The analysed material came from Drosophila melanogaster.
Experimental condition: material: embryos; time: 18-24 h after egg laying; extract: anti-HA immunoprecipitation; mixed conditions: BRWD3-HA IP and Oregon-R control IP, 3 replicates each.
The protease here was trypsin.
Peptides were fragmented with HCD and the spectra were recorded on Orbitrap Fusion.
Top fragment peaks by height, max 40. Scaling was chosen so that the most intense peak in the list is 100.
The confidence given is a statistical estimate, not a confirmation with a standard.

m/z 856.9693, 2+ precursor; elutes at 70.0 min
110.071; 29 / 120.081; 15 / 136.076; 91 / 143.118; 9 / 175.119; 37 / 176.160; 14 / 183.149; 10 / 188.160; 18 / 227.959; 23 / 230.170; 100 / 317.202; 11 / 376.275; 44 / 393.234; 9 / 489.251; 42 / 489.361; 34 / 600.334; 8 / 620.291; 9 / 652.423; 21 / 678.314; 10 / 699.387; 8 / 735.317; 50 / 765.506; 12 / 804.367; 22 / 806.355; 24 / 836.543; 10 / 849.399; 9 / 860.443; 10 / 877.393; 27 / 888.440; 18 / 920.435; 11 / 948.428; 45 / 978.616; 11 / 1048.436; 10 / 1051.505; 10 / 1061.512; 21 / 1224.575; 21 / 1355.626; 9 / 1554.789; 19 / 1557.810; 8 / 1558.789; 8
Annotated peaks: 376.275 y1 +K[+229.1629], 489.361 y2 +L, 652.423 y3 +Y, 765.506 y4 +L, 836.543 y5 +A, 978.616 y7 +AA, 317.202 b1 +[+229.1629]-S, 489.251 b3 +GD, 620.291 b4 +M, 735.317 b5 +D, 806.355 b6 +A, 877.393 b7 +A, 948.428 b8 +A, 1061.512 b9 +L, 1224.575 b10 +Y, 849.399 a7, 920.435 a8, 136.076 imm(Y), 230.170 intact tag
Potential peptides:
* [+229.1629]-SGDMDAAALYLK[+229.1629] (almost certain, 99%)
Mods: a TMT 6/10/11-plex tag on the N-terminus and a TMT 6/10/11-plex tag on K12
Molecular formula: C70[13C]8H127N15[15N]2O23S
Monoisotopic mass: 1711.9221 Da
Matched intensity: 66%
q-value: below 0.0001
Order taken from the database: G2-D3